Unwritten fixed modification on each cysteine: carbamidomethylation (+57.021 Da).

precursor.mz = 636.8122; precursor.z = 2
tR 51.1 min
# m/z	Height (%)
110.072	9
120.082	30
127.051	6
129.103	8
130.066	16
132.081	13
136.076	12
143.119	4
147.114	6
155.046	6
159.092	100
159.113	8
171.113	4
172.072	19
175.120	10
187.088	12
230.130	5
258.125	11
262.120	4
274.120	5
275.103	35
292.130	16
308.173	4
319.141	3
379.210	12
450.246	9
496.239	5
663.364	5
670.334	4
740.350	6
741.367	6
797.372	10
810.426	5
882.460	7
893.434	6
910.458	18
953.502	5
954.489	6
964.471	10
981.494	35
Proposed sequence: GNFNVAHGLAWS (confidence 0.99)
Modified residues: none | Chemical formula: C58H81N17O16 | Matched intensity: 70% | Protein: Stimulator of interferon genes protein (STING1, Q86WV6) | Location: 151-162 | Species: Homo sapiens | Observed mass: 1271.610 Da | Termini: one end was not made by the enzyme
Assignments:
| m/z | ion |
|---|---|
| 292.130 | y(2) |
| 670.334 | y(6) |
| 741.367 | y(7) |
| 954.489 | y(9) |
| 172.072 | b(2) |
| 319.141 | b(3) |
| 740.350 | b(7) |
| 797.372 | b(8) |
| 910.458 | b(9) |
| 981.494 | b(10) |
| 274.120 | y(2)-H2O |
| 155.046 | b(2)-NH3 |
| 893.434 | b(9)-NH3 |
| 964.471 | b(10)-NH3 |
| 882.460 | a(9) |
| 953.502 | a(10) |
| 143.119 | internal VA-CO |
| 171.113 | internal VA |
| 230.130 | internal AW-CO |
| 258.125 | internal AW |
| 262.120 | internal NF |
| 308.173 | internal VAH |
| 379.210 | internal AHGL |
| 110.072 | Imm-H |
| 120.082 | Imm-F |
| 159.092 | Imm-W |

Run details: Sample species: Homo sapiens. The protease here was trypsin. MS instrument: Q Exactive | fragmentation: HCD.